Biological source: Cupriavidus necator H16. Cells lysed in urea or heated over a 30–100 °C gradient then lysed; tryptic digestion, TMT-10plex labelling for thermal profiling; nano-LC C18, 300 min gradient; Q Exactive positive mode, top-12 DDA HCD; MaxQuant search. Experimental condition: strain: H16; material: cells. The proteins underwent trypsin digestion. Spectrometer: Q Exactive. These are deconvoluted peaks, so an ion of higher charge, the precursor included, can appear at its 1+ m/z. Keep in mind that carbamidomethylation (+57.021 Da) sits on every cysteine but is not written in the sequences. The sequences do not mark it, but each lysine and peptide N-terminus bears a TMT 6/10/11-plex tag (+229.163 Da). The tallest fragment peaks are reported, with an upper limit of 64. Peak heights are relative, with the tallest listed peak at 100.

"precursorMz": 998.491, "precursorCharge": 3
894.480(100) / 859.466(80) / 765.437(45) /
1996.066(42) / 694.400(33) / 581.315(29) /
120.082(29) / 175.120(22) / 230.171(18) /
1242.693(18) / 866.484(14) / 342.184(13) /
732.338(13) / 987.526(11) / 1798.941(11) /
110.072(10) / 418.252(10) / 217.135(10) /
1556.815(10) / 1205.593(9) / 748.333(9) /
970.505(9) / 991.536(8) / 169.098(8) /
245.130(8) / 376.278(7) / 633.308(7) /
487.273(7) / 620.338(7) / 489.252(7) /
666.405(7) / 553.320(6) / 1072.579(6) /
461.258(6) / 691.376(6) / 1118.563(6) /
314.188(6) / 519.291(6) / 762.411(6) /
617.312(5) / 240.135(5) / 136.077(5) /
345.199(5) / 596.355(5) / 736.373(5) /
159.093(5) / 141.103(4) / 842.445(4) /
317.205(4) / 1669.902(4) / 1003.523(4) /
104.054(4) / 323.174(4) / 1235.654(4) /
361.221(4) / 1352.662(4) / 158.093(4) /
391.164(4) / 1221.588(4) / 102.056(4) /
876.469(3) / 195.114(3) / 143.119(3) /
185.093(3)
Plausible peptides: {"STYIAEPPFFQDFSM(ox)QPAATSASVR": "high"}
Molecular formula: C132[13C]4H202N31[15N]O42S; Theoretical neutral mass: 2992.4480 Da; Cleavages seen: 17 of 24; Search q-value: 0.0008; From protein: Aconitate hydratase (acnA, Q0K8F1); Residues: 638-662
Identified fragments:
  102.056 immonium E
  104.054 immonium M
  120.082 immonium F
  136.077 immonium Y
  141.103 int PA-28
  158.093 y1-17
  169.098 int PA
  175.120 y1
  195.114 int PP
  217.135 int PF-28
  230.171 intact tag
  240.135 int PAA
  245.130 int PF
  317.205 b1
  342.184 int PPF
  361.221 y3
  391.164 int FQD
  418.252 b2
  489.252 int PPFF
  519.291 y5
  553.320 a3
  581.315 b3
  617.312 int PPFFQ
  620.338 y6
  666.405 a4
  691.376 y7
  694.400 b4
  732.338 int PPFFQD
  762.411 y8
  765.437 b5
  842.445 y9-17
  859.466 y9
  866.484 a6
  876.469 b6-18
  894.480 b6
  970.505 y10-17
  987.526 y10
  991.536 b7
  1221.588 y12
  1235.654 b9